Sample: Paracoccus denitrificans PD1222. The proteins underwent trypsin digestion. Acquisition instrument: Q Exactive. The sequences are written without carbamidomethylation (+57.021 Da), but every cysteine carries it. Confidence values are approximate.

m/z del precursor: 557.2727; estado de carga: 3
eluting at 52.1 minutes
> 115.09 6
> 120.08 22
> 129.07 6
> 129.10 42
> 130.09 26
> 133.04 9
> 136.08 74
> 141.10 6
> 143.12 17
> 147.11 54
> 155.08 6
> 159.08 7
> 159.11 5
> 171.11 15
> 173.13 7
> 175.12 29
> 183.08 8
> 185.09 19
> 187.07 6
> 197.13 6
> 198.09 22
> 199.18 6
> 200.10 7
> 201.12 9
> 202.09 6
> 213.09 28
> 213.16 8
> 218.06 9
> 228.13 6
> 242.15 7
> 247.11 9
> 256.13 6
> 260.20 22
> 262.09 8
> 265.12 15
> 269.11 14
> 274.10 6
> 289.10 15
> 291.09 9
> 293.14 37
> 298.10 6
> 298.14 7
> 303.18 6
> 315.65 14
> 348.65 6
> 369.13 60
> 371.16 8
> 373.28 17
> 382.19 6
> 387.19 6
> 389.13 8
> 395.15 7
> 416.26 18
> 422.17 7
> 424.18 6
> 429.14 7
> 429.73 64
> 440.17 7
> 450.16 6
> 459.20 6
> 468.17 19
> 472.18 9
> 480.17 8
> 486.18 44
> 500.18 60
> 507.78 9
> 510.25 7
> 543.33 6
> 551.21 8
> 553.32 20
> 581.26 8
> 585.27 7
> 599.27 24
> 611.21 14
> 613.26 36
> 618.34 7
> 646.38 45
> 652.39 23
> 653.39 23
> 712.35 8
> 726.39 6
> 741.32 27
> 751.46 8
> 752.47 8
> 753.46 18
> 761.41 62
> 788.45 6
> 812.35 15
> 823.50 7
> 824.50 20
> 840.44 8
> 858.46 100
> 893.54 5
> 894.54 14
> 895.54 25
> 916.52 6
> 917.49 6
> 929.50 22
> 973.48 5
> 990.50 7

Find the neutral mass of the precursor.
1668.796 Da. Working: subtract the proton mass 1.00728 from the m/z, then multiply by 3.

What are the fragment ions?
147.11: y1 +K, 260.20: y2 +I, 373.28: y3 +I, 646.38: y6 +GTD, 761.41: y7 +D, 858.46: y8 +P, 429.73: y8 2+, 929.50: y9 +A, 369.13: b3 +ACH, 500.18: b4 +M, 613.26: b5 +I, 741.32: b6 +Q, 371.16: b6 2+, 812.35: b7 +A, 129.10: y1-H2O, 130.09: y1-NH3, 840.44: y8-H2O, 472.18: a4, 274.10: int DGT, 382.19: int HMI, 387.19: int GTDI, 389.13: int DGTD, 429.14: int CHM, 486.18: int PDGTD, 510.25: int HMIQ, 599.27: int PDGTDI, 133.04: imm. C(cam)

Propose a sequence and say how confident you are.
1) ACHMIQAPDGTDIIK - almost certain